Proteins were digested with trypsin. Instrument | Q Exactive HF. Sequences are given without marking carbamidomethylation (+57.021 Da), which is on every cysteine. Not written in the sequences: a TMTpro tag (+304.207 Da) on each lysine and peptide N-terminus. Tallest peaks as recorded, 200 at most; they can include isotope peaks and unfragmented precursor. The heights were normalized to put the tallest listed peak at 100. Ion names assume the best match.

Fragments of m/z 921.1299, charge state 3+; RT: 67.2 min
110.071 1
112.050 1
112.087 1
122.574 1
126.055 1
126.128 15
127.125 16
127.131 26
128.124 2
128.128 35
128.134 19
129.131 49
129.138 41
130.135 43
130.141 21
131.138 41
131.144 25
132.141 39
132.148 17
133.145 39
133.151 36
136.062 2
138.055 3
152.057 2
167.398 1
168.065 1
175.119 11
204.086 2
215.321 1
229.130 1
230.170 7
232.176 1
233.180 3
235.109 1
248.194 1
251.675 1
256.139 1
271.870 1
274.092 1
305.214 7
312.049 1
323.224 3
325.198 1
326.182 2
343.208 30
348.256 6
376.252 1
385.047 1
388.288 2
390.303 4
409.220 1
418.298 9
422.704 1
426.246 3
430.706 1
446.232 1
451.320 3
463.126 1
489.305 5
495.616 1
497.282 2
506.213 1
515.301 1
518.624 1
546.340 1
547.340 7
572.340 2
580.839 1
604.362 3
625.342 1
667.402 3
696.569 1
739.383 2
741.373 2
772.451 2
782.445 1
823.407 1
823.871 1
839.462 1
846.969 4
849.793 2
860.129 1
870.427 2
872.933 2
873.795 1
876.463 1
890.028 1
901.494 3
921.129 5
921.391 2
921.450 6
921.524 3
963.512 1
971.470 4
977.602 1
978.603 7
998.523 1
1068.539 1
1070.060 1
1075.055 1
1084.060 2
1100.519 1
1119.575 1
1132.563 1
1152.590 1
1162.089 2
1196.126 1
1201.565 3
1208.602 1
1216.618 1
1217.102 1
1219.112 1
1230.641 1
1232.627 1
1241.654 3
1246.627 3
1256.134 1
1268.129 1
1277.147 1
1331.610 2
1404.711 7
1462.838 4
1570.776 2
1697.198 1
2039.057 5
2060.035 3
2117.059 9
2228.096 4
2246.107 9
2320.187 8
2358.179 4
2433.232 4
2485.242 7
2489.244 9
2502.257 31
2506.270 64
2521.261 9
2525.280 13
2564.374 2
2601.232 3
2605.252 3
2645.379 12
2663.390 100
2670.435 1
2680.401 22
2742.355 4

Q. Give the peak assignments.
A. 175.12 -> y1 +R | 343.21 -> y3 +PA | 418.30 -> b1 +I | 547.34 -> b2 +E | 604.36 -> b3 +G | 772.45 -> b5 +PA | 901.49 -> b6 +E | 667.40 -> b7++ +K | 1462.84 -> b8 +E | 782.45 -> b9++ +T | 846.97 -> b10++ +E | 2039.06 -> b13 +TMN | 1084.06 -> b14++ +Q | 1119.58 -> b15++ +A | 229.13 -> y2-NH3 | 325.20 -> y3-H2O | 326.18 -> y3-NH3 | 426.25 -> y4-H3PO4 | 506.21 -> y4-H2O | 497.28 -> y5-H3PO4 | 625.34 -> y6-H3PO4 | 739.38 -> y7-H3PO4 | 870.43 -> y8-H3PO4 | 971.47 -> y9-H3PO4 | 1100.52 -> y10-H3PO4 | 1201.57 -> y11-H3PO4 | 2060.04 -> y16-H3PO4 | 2117.06 -> y17-H3PO4 | 2246.11 -> y18-H3PO4 | 1075.06 -> b14-H2O++ | 390.30 -> a1 | 921.13 -> parent+++ | 112.09 -> imm. R-NH3 | 305.21 -> cleaved tag | 126.13 -> reporter ion | 127.13 -> reporter ion | 127.13 -> reporter ion | 128.12 -> reporter ion | 128.13 -> reporter ion | 128.13 -> reporter ion | 129.13 -> reporter ion | 129.14 -> reporter ion | 130.14 -> reporter ion | 130.14 -> reporter ion | 131.14 -> reporter ion | 131.14 -> reporter ion | 132.14 -> reporter ion | 132.15 -> reporter ion | 133.15 -> reporter ion | 133.15 -> reporter ion

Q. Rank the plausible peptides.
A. {"IEGPAEKETETMNQAT(+79.97)PAR": 0.99}

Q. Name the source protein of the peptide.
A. Calcium dependent secretion activator 2 (Cadps2, A0A8I6GDI0), residues 828 to 846; it is shared, with other genes numbering 1.